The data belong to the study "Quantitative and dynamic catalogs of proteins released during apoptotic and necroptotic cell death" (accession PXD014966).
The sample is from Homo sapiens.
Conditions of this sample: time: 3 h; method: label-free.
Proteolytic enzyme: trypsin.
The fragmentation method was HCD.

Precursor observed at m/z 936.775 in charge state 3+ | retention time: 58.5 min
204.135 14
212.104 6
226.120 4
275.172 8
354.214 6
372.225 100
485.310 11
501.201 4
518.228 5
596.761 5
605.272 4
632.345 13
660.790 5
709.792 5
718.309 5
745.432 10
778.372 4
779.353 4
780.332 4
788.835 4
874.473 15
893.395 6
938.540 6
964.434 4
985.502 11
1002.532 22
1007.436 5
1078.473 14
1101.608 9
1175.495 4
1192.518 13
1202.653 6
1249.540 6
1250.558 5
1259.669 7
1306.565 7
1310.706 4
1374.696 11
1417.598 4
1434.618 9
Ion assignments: 204.135: y2 +GK, 275.172: y3 +A, 372.225: y4 +P, 485.310: y5 +I, 632.345: y6 +M(ox), 745.432: y7 +I, 874.473: y8 +E, 1002.532: y9 +Q, 1101.608: y10 +V, 1202.653: y11 +T, 1259.669: y12 +G, 1374.696: y13 +N(deam), 212.104: b3 +GGP, 778.372: b8, 893.395: b9 +D, 1007.436: b10 +N, 1078.473: b11 +A, 1192.518: b12 +N, 596.761: b12++, 1249.540: b13 +G, 1306.565: b14 +G, 1434.618: b15 +Q, 354.214: y4-H2O, 938.540: y9-CH4SO, 985.502: y9-NH3, 1310.706: y13-CH4SO, 1175.495: b12-NH3, 1417.598: b15-NH3, 226.120: int PAG, 518.228: int QEIM(ox)
Assignment: GGPPGQFHDNANGGQN(deam)GTVQEIM(ox)IPAGK
P(correct): 95%
Explained intensity: 89%
Bonds covered: 20 of 27
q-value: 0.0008
Species: Homo sapiens
Stretches of unproven order: G1-P3, P4-H8, G27-K28